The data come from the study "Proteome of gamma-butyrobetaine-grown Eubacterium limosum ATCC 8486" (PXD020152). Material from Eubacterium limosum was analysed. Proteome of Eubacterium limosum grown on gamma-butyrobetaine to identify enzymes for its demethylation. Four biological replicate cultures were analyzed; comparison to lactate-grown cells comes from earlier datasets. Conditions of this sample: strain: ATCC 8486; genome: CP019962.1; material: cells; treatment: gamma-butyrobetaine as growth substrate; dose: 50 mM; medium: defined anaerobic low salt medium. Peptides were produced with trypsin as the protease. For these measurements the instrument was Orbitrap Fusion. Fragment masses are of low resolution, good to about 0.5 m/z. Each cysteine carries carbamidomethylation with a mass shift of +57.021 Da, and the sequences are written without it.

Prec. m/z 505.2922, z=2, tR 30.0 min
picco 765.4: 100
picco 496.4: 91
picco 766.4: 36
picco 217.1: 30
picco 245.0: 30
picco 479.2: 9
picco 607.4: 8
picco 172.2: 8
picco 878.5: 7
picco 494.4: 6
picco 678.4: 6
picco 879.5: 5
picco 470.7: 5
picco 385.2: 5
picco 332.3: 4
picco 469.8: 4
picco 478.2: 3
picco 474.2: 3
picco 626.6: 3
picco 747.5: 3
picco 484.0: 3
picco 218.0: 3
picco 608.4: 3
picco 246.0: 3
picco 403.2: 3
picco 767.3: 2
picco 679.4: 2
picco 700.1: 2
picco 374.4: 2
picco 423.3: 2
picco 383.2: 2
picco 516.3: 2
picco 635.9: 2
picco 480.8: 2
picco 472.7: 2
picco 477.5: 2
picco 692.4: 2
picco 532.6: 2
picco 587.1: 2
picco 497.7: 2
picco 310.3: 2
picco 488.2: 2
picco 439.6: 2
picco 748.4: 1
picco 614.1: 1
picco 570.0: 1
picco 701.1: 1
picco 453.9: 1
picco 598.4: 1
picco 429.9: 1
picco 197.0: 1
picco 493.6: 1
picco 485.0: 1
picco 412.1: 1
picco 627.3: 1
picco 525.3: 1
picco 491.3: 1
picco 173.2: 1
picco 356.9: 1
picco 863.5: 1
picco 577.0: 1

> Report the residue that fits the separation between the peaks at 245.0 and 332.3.
A residue mass of 87.0, that of serine (S), matches the observed gap of 87.3.

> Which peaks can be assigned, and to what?
423.3 -> y3 | 494.4 -> y4 | 607.4 -> y5 | 678.4 -> y6 | 765.4 -> y7 | 383.2 -> y7^2 | 878.5 -> y8 | 245.0 -> b2 | 332.3 -> b3 | 403.2 -> b4 | 747.5 -> y7-H2O | 385.2 -> b4-H2O | 217.1 -> a2 | 496.4 -> parent-H2O^2 | 608.4 -> y5 isotope | 679.4 -> y6 isotope | 766.4 -> y7 isotope

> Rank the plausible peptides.
- MLSAIALYK: almost certain, 99%

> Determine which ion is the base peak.
The signal at m/z 765.4 corresponds to y7, namely the last 7 residues (SAIALYK), charge 1+.

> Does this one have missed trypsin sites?
Zero.